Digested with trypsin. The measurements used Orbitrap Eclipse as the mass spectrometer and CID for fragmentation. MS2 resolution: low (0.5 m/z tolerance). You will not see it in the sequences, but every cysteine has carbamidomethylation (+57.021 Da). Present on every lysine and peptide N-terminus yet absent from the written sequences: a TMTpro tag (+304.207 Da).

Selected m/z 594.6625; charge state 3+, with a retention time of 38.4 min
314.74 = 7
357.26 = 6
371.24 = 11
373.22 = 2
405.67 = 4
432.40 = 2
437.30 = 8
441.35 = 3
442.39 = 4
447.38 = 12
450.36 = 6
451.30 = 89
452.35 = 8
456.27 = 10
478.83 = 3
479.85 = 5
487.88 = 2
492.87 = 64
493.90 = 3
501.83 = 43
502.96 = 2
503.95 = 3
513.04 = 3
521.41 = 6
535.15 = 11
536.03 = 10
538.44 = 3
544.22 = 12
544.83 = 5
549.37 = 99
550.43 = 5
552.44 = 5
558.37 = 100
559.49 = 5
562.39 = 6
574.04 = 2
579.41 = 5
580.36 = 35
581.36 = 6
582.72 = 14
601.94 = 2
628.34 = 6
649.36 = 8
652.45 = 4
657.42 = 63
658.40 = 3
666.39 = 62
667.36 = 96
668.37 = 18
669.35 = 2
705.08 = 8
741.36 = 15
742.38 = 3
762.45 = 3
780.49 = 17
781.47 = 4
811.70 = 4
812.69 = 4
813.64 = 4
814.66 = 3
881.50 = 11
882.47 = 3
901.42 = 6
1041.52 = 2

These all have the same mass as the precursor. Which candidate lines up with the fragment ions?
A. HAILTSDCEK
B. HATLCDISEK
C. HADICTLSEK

The answer is HADICTLSEK, option C.

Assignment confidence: 99%
Peak identities:
b4^2+: 371.24
y5^2+: 441.35
y1: 451.30
y1 13C: 452.35
b6-H2O^2+: 492.87
b6^2+: 501.83
y6^2+: 521.41
b7-H2O^2+: 549.37
b7^2+: 558.37
y2-H2O: 562.39
y2: 580.36
y2 13C: 581.36
b8^2+: 601.94
b3: 628.34
y3-H2O: 649.36
b9-H2O^2+: 657.42
b9^2+: 666.39
y3: 667.36
y3 13C: 668.37
b4: 741.36
b4 13C: 742.38
y4-H2O: 762.45
y4: 780.49
y4 13C: 781.47
y5: 881.50
y5 13C: 882.47
b5: 901.42
y6: 1041.52